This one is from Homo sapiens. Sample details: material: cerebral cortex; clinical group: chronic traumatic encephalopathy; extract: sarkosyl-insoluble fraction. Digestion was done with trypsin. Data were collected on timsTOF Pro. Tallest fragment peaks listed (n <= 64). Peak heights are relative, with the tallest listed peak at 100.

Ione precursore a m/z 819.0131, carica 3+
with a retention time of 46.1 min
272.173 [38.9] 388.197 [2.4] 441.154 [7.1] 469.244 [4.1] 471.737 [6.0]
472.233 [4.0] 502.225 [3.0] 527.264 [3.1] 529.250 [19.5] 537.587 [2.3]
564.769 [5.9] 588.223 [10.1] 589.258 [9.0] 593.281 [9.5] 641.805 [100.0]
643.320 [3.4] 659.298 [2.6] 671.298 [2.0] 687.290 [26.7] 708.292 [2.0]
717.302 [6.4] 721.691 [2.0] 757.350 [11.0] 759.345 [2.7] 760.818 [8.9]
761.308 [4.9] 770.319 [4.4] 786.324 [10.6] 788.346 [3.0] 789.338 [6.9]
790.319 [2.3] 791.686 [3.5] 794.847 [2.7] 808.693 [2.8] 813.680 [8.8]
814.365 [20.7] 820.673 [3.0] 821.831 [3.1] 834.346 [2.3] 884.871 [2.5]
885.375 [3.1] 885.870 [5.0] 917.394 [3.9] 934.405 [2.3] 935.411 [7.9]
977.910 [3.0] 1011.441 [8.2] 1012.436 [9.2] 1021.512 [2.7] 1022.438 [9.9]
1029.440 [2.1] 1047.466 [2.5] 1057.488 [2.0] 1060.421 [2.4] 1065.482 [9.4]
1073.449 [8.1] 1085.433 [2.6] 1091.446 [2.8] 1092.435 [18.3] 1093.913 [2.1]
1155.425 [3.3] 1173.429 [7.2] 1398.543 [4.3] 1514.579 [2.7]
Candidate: C[+71.0371]HEFVTFSC[+47.9847]PGADKGPASDDPR (90%)
PTMs: propionamide on C1 and trioxidation on C9
Theoretical neutral mass: 2454.0216 Da
Backbone bonds with an ion: 16 of 21
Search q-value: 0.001
Protein: Protein kinase C beta type (PRKCB, P05771)
Position in protein: 78-99
Residues the ladder does not order: C1-E3, P16-A17, P21-R22
Peak labels: y2+ (272.173), y4+ (502.225), y5+ (589.258), y7+ (757.350), y8+ (814.365), y9++ (471.737), y10+ (1057.488), y10++ (529.250), y11++ (564.769), y12++ (593.281), y13++ (641.805), y14++ (717.302), y15++ (760.818), y16++ (834.346), y17++ (884.871), y18++ (934.405), b3+ (441.154), b4+ (588.223), b5+ (687.290), b6+ (788.346), b7+ (935.411), b8+ (1022.438), b9+ (1173.429), b12+ (1398.543), b20++ (1092.435), y14-H2O++ (708.292), b6-H2O+ (770.319), b7-H2O+ (917.394), b9-H2O+ (1155.425), a5+ (659.298), y17++ iso1 (885.375), y17++ iso2 (885.870)